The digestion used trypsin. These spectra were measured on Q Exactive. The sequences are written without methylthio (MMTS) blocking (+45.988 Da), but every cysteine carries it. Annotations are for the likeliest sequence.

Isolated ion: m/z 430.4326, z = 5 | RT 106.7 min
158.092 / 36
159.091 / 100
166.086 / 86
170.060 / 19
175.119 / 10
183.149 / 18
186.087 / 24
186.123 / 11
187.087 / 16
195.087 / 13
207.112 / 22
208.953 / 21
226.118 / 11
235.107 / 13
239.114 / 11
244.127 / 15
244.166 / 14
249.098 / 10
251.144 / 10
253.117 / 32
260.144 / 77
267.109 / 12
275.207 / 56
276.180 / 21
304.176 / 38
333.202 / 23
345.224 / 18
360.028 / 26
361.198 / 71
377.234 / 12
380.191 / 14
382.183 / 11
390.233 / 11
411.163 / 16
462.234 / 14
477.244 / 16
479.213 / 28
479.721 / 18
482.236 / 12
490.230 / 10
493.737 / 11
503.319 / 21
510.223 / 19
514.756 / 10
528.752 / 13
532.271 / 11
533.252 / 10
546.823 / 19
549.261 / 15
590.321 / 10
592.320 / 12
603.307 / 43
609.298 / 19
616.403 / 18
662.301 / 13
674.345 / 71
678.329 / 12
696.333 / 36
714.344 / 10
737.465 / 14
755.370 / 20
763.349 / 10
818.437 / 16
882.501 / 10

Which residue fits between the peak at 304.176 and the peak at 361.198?
Observed 57.022, residue mass 57.021, matched to glycine (G).

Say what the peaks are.
159.091: imm. W; 275.207: y2; 276.180: a2; 304.176: b2; 333.202: a3; 361.198: b3; 377.234: y6++; 380.191: int(IEH); 382.183: b6++; 390.233: y3; 411.163: int(DTHG); 477.244: int(PIEH); 503.319: y4; 528.752: b9++; 546.823: y9++; 616.403: y5; 662.301: b5; 763.349: b6; 882.501: y7

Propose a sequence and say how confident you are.
- RFGWDTHGVPIEHIIDKK [0.99]

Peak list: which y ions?
y2, y3, y4, y5, y6, y7 and y9.